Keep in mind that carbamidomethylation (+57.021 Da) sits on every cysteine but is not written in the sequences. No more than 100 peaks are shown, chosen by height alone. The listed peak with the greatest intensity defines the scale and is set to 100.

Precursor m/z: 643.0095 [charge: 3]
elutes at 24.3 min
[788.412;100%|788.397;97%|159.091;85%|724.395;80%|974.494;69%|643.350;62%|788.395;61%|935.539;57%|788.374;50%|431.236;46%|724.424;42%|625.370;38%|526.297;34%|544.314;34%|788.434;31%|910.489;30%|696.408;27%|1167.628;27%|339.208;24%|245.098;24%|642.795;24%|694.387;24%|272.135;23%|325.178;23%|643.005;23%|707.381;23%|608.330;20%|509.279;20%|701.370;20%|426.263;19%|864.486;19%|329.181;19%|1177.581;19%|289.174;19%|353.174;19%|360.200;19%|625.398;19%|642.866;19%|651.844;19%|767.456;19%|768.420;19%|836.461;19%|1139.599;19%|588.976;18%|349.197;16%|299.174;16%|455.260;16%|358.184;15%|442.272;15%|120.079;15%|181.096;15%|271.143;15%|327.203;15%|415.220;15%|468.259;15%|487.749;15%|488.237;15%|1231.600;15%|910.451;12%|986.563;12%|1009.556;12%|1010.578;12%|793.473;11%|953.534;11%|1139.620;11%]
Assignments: 360.200 (y3) | 431.236 (y4) | 544.314 (y5) | 788.412 (y7) | 974.494 (y8) | 487.749 (y8(2+)) | 651.844 (y12(2+)) | 701.370 (y13(2+)) | 327.203 (b4) | 455.260 (b5) | 526.297 (b6) | 625.370 (b7) | 696.408 (b8) | 767.456 (b9) | 953.534 (b11) | 1139.620 (b12) | 272.135 (y2-NH3) | 910.489 (y8-CH4SO) | 1009.556 (y9-CH4SO) | 1167.628 (y11-CH4SO) | 509.279 (b6-NH3) | 608.330 (b7-NH3) | 935.539 (b11-H2O) | 643.005 (p(3+)) | 245.098 (int. PM(ox)) | 271.143 (int. AQA) | 299.174 (int. QAV) | 329.181 (int. VAAS) | 358.184 (int. PM(ox)I) | 159.091 (imm W)
Peptide call: AAIAQAVAASVWPM(ox)IAANR - very strong, 99%
Modified residues: oxidation on M14
Elemental formula: C85H139N25O24S
Calculated mass: 1926.0146 Da
Matched intensity: 49%
Bonds covered: 11 of 18
Neutral mass: 1926.007 Da

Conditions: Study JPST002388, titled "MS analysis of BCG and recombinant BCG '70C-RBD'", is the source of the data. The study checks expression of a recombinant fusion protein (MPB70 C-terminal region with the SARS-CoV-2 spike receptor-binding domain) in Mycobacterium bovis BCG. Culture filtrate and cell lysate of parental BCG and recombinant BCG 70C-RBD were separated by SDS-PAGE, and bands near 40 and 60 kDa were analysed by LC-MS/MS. The sample: organism: Mycobacterium bovis BCG; medium: Sauton medium; extract: SDS-PAGE gel band, in-gel trypsin digest. The protease here was trypsin. The spectra were recorded on TripleTOF 5600.